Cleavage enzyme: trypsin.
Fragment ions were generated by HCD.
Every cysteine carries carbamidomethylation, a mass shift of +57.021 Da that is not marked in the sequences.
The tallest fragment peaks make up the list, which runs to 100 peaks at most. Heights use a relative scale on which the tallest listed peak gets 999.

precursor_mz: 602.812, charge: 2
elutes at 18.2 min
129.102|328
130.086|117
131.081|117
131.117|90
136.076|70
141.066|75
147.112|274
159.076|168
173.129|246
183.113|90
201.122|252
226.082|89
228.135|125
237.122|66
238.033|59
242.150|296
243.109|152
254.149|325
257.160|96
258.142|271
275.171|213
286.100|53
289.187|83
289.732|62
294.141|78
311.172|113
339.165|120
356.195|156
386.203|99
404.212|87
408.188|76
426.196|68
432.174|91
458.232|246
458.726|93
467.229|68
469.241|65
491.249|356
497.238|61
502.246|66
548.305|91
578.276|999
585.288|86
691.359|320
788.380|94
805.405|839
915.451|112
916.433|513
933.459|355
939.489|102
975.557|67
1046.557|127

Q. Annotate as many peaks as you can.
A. {"y1 +K": 147.112, "y2 +Q": 275.171, "y3 +E": 404.212, "y4 +S": 491.249, "y5 +S": 578.276, "y6 +I": 691.359, "y7 +N": 805.405, "y8 +Q": 933.459, "y8++": 467.229, "y9 +I": 1046.557, "b2 +AS": 159.076, "y1-H2O": 129.102, "y1-NH3": 130.086, "y2-H2O": 257.160, "y2-NH3": 258.142, "y3-H2O": 386.203, "y7-NH3": 788.380, "y8-H2O": 915.451, "y8-NH3": 916.433, "y8-H2O++": 458.232, "y8-NH3++": 458.726, "b2-H2O": 141.066, "b3-H2O": 254.149, "b5-NH3": 497.238, "a2": 131.081, "internal SI-CO": 173.129, "internal SI-H2O": 183.113, "internal SI": 201.122, "internal NI": 228.135, "internal IQ": 242.150, "internal QN": 243.109, "internal IQN": 356.195, "internal SSEQ": 432.174}

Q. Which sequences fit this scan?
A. ASIQNISSEQK
Confidence: secure

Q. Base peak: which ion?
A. mz=578.276; ion=y5; description=the last 5 residues (SSEQK), charge 1+

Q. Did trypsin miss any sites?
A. None were missed.

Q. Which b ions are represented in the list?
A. b2.